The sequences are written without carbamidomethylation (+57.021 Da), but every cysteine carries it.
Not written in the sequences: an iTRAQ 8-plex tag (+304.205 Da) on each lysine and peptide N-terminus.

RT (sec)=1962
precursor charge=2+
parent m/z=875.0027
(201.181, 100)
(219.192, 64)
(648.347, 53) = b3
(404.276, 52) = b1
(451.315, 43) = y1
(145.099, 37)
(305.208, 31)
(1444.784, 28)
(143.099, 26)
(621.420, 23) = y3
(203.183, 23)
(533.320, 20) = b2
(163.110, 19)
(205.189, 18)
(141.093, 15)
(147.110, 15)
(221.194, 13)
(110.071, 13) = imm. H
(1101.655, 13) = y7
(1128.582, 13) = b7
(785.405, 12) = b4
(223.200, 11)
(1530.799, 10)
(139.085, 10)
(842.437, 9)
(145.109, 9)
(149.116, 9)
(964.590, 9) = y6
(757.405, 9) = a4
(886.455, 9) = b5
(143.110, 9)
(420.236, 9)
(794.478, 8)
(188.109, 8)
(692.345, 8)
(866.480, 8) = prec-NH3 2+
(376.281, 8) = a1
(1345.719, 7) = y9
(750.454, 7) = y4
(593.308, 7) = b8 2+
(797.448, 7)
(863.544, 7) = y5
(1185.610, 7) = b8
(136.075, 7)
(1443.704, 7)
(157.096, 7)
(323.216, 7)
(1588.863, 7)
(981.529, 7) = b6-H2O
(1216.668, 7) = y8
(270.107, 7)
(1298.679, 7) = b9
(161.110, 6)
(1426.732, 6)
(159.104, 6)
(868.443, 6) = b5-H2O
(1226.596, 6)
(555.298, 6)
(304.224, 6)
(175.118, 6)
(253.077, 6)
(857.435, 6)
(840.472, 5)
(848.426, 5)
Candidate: VEDHTLEGLK
Confidence: very strong, 99%
Next best: -
PTMs: only the fixed ones
Formula: C63[13C]14H129N19[15N]2O24
Theoretical neutral mass: 1747.9930 Da
Error: -1.2 ppm
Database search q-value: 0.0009
Neutral mass: 1747.991 Da
Stretches of unproven order: none

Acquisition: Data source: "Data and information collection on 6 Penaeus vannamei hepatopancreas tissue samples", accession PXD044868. Species: Penaeus vannamei. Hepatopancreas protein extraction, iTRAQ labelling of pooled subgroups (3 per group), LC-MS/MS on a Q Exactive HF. Recorded for this sample: material: hepatopancreas; treatment: white spot syndrome virus infection; time: 12 h post infection. The protease used was trypsin. Acquisition was done on Q Exactive HF.